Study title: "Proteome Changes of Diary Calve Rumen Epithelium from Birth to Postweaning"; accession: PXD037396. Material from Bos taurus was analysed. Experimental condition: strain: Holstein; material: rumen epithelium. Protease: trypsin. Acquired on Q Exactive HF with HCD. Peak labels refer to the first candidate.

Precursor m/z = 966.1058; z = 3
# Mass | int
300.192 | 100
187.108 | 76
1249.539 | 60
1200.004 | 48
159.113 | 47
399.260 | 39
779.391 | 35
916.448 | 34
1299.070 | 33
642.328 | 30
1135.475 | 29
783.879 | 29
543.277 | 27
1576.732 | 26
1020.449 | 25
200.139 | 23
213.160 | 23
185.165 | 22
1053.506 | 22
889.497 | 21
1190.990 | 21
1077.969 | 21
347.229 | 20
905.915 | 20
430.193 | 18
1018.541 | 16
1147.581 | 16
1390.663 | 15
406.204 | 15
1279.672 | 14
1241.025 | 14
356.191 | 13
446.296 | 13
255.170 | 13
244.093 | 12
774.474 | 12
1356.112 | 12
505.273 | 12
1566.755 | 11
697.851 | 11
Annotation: 159.113 [a2], 185.165 [internal VI-CO], 187.108 [b2], 213.160 [internal VI], 300.192 [b3], 399.260 [b4], 406.204 [y4], 505.273 [y5], 642.328 [y6], 697.851 [y12++], 779.391 [y7], 783.879 [y14++], 905.915 [y16++], 916.448 [y8], 1020.449 [y18++], 1053.506 [y9], 1077.969 [y19++], 1135.475 [y20++], 1190.990 [y21-H2O++], 1200.004 [y21++], 1241.025 [y22-NH3++], 1249.539 [y22++], 1279.672 [y11], 1299.070 [y23++], 1566.755 [y14]
What it could be: {"SVIVVEDDNDEDGDDLLHHHHVSGSR": "99%"}
Modifications: none
Theoretical neutral mass: 2895.3020 Da
Backbone bonds with an ion: 17 of 25
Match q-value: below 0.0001
Neutral mass: 2895.296 Da